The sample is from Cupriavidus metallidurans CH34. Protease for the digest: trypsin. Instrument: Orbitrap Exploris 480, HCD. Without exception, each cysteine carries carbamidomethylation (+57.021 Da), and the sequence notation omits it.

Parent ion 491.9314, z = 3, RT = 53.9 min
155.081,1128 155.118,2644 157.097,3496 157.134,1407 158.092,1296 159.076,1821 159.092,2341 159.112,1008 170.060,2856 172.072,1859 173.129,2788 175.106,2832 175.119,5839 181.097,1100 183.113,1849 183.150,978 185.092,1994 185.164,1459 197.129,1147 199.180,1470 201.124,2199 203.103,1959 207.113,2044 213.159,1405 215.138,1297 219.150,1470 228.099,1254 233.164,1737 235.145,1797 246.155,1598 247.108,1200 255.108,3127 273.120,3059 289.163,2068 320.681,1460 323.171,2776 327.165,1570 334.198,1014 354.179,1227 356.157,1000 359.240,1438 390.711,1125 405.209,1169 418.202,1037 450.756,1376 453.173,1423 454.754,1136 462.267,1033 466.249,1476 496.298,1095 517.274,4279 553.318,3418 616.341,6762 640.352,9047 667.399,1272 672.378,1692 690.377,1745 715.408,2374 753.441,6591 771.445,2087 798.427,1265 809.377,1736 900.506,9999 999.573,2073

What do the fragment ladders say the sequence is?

The precursor is at m/z 491.9314, its charge is 3+, and its neutral mass is 1472.772 Da.

Beginning at water plus a proton (19.018), read the y ions from the C-terminus:
y1 175.119: +156.101 = R
y2 246.155: +71.036 = A
y3 359.240: +113.085 = L/I
y4 496.298: +137.058 = H
y5 553.318: +57.020 = G
y6 640.352: +87.034 = S
y7 753.441: +113.089 = L/I
y8 900.506: +147.065 = F
y9 999.573: +99.067 = V
The gap from the last y ion to the whole peptide (MH+) is 474.21, which corresponds to an open gap

What the steps support is [474.21]VFLSGHLAR; they leave the rest open. I and L are not distinguished.

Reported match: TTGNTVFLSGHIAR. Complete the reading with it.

The gap of 474.21 is TTGNT, calculated 474.207.
Calculated mass 1472.774 Da; observed 1472.772 Da.

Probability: 99%
Ions assigned:
158.092 → y1-NH3+
175.106 → a2+
175.119 → y1+
185.092 → b2-H2O+
203.103 → b2+
246.155 → y2+
255.108 → int. TGN-H2O
273.120 → int. TGN
320.681 → y6++
356.157 → b4-H2O+
359.240 → y3+
450.756 → y8++
496.298 → y4+
553.318 → y5+
640.352 → y6+
753.441 → y7+
900.506 → y8+
999.573 → y9+